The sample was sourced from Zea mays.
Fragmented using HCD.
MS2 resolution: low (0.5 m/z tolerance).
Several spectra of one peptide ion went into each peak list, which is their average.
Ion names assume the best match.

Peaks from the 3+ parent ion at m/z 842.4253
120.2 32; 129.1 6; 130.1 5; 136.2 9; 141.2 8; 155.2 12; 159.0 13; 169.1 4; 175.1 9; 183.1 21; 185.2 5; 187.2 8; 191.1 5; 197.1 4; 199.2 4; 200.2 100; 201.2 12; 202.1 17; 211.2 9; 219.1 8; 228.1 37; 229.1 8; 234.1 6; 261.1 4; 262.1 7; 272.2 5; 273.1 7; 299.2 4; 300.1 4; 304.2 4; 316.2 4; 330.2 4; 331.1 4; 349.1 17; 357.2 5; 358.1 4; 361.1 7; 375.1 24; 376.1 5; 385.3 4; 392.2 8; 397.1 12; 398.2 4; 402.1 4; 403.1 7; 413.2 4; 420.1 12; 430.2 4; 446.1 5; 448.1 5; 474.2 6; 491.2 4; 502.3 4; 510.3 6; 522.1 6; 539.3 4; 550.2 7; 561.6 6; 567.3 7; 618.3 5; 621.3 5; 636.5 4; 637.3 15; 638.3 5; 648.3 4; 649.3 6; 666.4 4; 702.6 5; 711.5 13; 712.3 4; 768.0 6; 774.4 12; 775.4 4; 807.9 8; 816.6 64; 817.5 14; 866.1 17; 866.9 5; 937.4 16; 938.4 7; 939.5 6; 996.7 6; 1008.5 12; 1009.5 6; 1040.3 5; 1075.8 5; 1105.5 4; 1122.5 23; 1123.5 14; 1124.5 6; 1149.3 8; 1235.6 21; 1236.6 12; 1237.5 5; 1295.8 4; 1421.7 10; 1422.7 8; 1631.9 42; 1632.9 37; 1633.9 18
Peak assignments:
y1 +R: 175.1
y3++ +FV: 211.2
y4 +E: 550.2
y5 +S: 637.3
y6 +H: 774.4
y7 +Y: 937.4
y8 +A: 1008.5
y9 +N: 1122.5
y10 +L: 1235.6
y10++: 618.3
y11 +W: 1421.7
y11++: 711.5
y12++ +L: 768.0
y13 +P: 1631.9
y13++: 816.6
y14++ +V: 866.1
b2 +NI: 228.1
b3 +F: 375.1
b6 +ASN(deam): 648.3
y9-NH3: 1105.5
b3-H2O: 357.2
a2: 200.2
immonium F: 120.2
immonium Y: 136.2
immonium W: 159.0
b3 isotope: 376.1
y5 isotope: 638.3
y6 isotope: 775.4
y7 isotope: 938.4
y8 isotope: 1009.5
y9 isotope: 1123.5
y10 isotope: 1236.6
y11 isotope: 1422.7
y13 isotope: 1632.9
First choice: NIFASN(deam)FVPLWLNAYHSEFVR [strong]
Calculated monoisotopic mass: 2524.2539 Da
Backbone bonds with an ion: 16 of 20